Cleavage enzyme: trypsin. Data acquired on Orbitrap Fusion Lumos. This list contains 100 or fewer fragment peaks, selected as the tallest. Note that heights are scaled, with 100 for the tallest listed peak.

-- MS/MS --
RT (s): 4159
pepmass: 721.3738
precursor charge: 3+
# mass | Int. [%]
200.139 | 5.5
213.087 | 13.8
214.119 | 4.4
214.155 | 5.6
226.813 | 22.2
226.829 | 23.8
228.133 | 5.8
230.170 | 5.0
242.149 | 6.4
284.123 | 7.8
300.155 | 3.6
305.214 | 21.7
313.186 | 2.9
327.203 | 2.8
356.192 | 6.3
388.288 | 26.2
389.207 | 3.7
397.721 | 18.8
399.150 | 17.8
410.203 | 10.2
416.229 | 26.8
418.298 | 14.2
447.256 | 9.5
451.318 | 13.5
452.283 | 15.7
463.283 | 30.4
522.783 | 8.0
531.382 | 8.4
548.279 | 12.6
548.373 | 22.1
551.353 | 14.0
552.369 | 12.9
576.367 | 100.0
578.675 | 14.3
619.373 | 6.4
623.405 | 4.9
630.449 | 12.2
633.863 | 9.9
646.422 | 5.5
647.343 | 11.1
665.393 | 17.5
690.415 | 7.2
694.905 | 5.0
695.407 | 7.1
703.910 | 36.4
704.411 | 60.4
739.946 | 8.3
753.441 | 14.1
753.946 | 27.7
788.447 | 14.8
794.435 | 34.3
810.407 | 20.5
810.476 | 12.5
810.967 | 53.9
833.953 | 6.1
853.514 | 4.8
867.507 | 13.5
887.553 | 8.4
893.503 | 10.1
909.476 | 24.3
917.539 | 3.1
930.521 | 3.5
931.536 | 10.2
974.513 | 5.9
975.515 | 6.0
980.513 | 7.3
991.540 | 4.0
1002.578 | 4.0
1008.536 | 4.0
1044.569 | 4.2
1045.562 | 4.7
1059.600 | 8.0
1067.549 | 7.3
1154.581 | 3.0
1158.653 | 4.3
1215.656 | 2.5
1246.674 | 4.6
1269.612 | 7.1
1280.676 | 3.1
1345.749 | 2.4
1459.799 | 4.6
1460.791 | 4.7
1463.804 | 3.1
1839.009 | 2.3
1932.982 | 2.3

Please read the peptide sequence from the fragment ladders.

The precursor m/z of 721.3738 at charge 3+ translates to a neutral mass of 2161.100 Da.

In the y series, reading runs from the C-terminus and begins at water plus a proton (19.018):
y ion 548.279: +529.261 = a gap of unknown composition
y ion 647.343: +99.064 = V
y ion 810.407: +163.064 = Y
y ion 909.476: +99.069 = V
y ion 980.513: +71.037 = A
y ion 1067.549: +87.036 = S
y ion 1154.581: +87.032 = S
y ion 1269.612: +115.031 = D
Taking the last y ion from MH+ leaves 892.49 = a gap of unknown composition

For the b series, read from the N-terminus and start from a proton (1.007):
b1 452.283: +451.276 = F with the terminal +304.21
b2 551.353: +99.070 = V
b3 665.393: +114.040 = N
b4 794.435: +129.042 = E
b5 893.503: +99.068 = V
b6 1008.536: +115.033 = D

These singly charged ions give only part of the sequence: (tmtpro)-FVNEVDSSAVYV<529.261>.

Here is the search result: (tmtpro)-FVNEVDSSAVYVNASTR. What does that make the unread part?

529.261 = NASTR (calculated 529.261)
The peptide's calculated mass is 2161.098 Da.

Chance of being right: 99%
Marked peaks: 548.279 = y5, 647.343 = y6, 810.407 = y7, 909.476 = y8, 980.513 = y9, 1067.549 = y10, 1154.581 = y11, 1269.612 = y12, 452.283 = b1, 551.353 = b2, 665.393 = b3, 794.435 = b4, 893.503 = b5, 1008.536 = b6, 416.229 = y4-H2O, 305.214 = intact tag